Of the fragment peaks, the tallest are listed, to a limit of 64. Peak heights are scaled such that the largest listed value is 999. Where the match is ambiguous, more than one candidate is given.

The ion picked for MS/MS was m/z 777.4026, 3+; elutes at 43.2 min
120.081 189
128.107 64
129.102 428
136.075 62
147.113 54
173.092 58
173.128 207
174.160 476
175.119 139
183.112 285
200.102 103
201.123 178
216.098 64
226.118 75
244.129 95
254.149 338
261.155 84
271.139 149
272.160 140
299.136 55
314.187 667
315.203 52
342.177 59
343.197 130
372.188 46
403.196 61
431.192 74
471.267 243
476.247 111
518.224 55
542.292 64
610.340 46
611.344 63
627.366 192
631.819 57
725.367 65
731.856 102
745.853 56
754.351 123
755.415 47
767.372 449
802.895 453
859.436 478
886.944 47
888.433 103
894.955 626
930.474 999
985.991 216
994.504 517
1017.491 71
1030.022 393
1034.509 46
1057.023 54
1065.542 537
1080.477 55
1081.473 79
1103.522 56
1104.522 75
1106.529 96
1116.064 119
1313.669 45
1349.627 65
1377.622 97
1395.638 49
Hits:
* VTAAQAALAAAERPTTTTESQNK - firm
Chemical formula: C96H164N30O37
Calculated monoisotopic mass: 2329.1874 Da
Precursor error: -0.6 ppm
Matched intensity: 69%
Bonds covered: 15 of 22
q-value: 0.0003
Neutral mass: 2329.186 Da
Peak annotations: [(147.113, "y1"), (261.155, "y2"), (476.247, "y4"), (1106.529, "y10"), (631.819, "y11²⁺"), (731.856, "y13²⁺"), (767.372, "y14²⁺"), (802.895, "y15²⁺"), (859.436, "y16²⁺"), (894.955, "y17²⁺"), (930.474, "y18²⁺"), (994.504, "y19²⁺"), (1030.022, "y20²⁺"), (1065.542, "y21²⁺"), (1116.064, "y22²⁺"), (201.123, "b2"), (272.160, "b3"), (343.197, "b4"), (542.292, "b6"), (129.102, "y1-H2O"), (244.129, "y2-NH3"), (372.188, "y3-NH3"), (985.991, "y19-NH3²⁺"), (1057.023, "y21-NH3²⁺"), (183.112, "b2-H2O"), (254.149, "b3-H2O"), (173.128, "a2"), (315.203, "a4"), (173.092, "internal TA"), (200.102, "internal AQ"), (216.098, "internal SQ"), (271.139, "internal AAQ"), (342.177, "internal AAQA")]

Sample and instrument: Proteins were proteolysed with trypsin. Mass spectrometer: Q Exactive HF.